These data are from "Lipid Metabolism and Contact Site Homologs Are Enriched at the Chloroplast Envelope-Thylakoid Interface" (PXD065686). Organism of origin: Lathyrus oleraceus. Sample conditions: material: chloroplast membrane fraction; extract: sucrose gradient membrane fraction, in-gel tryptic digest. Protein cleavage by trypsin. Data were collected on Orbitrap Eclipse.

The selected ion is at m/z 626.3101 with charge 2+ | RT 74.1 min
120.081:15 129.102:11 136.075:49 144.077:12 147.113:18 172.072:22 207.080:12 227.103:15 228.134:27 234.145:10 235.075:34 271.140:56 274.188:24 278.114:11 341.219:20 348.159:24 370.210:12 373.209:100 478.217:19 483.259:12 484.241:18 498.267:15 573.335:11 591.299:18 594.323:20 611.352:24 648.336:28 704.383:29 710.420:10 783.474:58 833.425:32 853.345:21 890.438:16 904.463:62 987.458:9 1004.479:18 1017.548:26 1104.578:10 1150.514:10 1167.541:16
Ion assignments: y1 +K = 147.11, y2 +S = 234.15, y4 +DE = 478.22, y5 +L = 591.30, y6 +L = 704.38, y7 +E = 833.43, y8 +A = 904.46, y9 +L = 1017.55, y10 +S = 1104.58, b2 +M[+15.9949]S = 235.08, b3 +L = 348.16, y1-H2O = 129.10, b5-CH4SO = 484.24, a2 = 207.08
Rank 1: M[+15.9949]SLAELLDESK
Match confidence: high
Formula: C52H90N12O21S; Error: -0.6 ppm; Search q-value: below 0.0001; From protein: UDP-N-acetylmuramoyl-L-alanyl-D-glutamate--2,6-diaminopimelate ligase MurE homolog, chloroplastic (KIW84_070875, A0A9D4ZSV2); Location: 228-238; Organism: Pisum sativum; Measured neutral mass: 1250.606 Da
Apparently also in the isolation window: NGVVQLVYNNQFQPEK/3 at m/z 626.32, with b2 = 172.07, b3 = 271.14, b4 = 370.21, y3 = 373.21, b5 = 498.27, b6 = 611.35, y5 = 648.34, b7 = 710.42, y7 = 890.44, y8 = 1004.48, y9 = 1167.54